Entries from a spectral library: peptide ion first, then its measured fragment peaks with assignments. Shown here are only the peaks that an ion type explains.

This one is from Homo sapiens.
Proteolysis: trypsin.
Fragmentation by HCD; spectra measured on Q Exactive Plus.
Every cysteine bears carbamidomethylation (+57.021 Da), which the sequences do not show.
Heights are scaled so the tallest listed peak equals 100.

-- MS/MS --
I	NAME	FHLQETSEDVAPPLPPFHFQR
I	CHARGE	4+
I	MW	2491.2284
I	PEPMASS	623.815
Ion m/z|intensity (%)|Ion
101.071|11|Imm-Q
102.056|13|Imm-E
110.072|12|Imm-H
120.081|42|Imm-F
175.119|19|y1
268.166|34|int. VAP
285.134|12|b2
308.197|16|int. PPL
332.108|10|int. SED
359.155|20|int. QET
398.218|10|b3
412.561|35|y10+++
416.215|10|y6++
464.743|100|y7++
526.275|8|b4
569.811|9|y9++
618.338|83|y10++
655.315|11|b5
756.362|9|b6
831.424|18|y6
928.478|51|y7
1087.470|42|b9
1138.622|16|y9
Confidence: 99%

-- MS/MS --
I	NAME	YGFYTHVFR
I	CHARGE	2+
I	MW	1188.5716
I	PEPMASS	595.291
Ion m/z|intensity (%)|Ion
110.072|23|Imm-H
120.081|100|Imm-F
136.076|75|Imm-Y
158.092|13|y1-NH3
175.119|75|y1
221.092|17|b2
322.187|40|y2
513.760|9|y8++
558.318|21|y4
659.363|37|y5
822.425|32|y6
969.493|11|y7
1026.513|18|y8
Confidence: 99%

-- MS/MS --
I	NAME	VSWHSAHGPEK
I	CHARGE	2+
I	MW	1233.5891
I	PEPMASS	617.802
Ion m/z|intensity (%)|Ion
110.072|100|Imm-H
129.102|34|y1-H2O
130.086|15|y1-NH3
147.113|28|y1
159.092|88|Imm-W
159.112|15|a2
167.093|13|int. HG-CO
187.108|8|b2
195.088|23|int. HG
324.145|14|int. WH
373.209|18|y3
411.176|9|int. SWH
422.707|20|y8-H2O++
430.230|54|y4
431.712|70|y8++
482.252|15|a4
510.244|11|b4
515.748|11|y9-H2O++
516.241|20|y9-NH3++
524.751|42|y9++
544.748|14|b10++
559.264|14|y10-H2O++
567.290|21|y5
568.268|49|y10++
597.274|9|b5
608.797|29|precursor-H2O++
638.325|30|y6
707.349|9|y7-H2O
725.357|71|y7
805.372|11|b7
862.413|61|y8
1048.496|13|y9
Confidence: 99%

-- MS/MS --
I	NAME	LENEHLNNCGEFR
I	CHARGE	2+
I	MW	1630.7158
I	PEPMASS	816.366
Ion m/z|intensity (%)|Ion
110.072|62|Imm-H
120.081|9|Imm-F
175.119|55|y1
215.139|26|a2
216.097|9|int. EN-CO
243.133|31|b2
244.093|8|int. EN
251.150|8|int. HL
322.187|37|y2
357.174|11|b3
565.249|8|y9-NH3++
573.760|53|y9++
595.280|31|a5
605.274|9|b5-H2O
623.280|42|b5
629.275|9|y10-H2O++
668.279|9|y5
686.294|8|y11-H2O++
695.300|37|y11++
736.360|22|b6
759.813|10|y12++
765.303|11|y6-NH3
782.323|32|y6
807.364|7|precursor-H2O++
807.849|25|precursor-NH3++
879.336|8|y7-NH3
896.366|94|y7
1009.452|100|y8
1146.519|52|y9
1389.588|10|y11
Confidence: 99%

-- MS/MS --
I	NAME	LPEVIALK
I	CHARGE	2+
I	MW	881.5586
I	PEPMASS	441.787
Ion m/z|intensity (%)|Ion
129.102|33|y1-H2O
130.086|23|y1-NH3
147.113|31|y1
211.145|9|b2
260.195|11|y2
326.171|9|int. PEV
331.231|6|y3
385.244|100|y7++
444.316|7|y4
543.380|9|y5
672.426|13|y6
769.482|12|y7
Confidence: 99%

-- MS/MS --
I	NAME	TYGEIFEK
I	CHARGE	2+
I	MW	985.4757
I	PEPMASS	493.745
Ion m/z|intensity (%)|Ion
102.055|5|Imm-E
120.081|48|Imm-F
129.102|13|y1-H2O
130.086|7|y1-NH3
136.076|39|Imm-Y
147.113|13|y1
187.071|5|int. GE
233.165|12|int. IF-CO
237.123|100|a2
258.145|8|y2-H2O
261.159|4|int. IF
265.117|7|b2
276.155|11|y2
277.118|5|int. FE
300.155|14|int. GEI
322.140|3|b3
423.223|17|y3
447.221|3|int. GEIF
536.309|9|y4
722.371|44|y6
885.430|7|y7
Confidence: 99%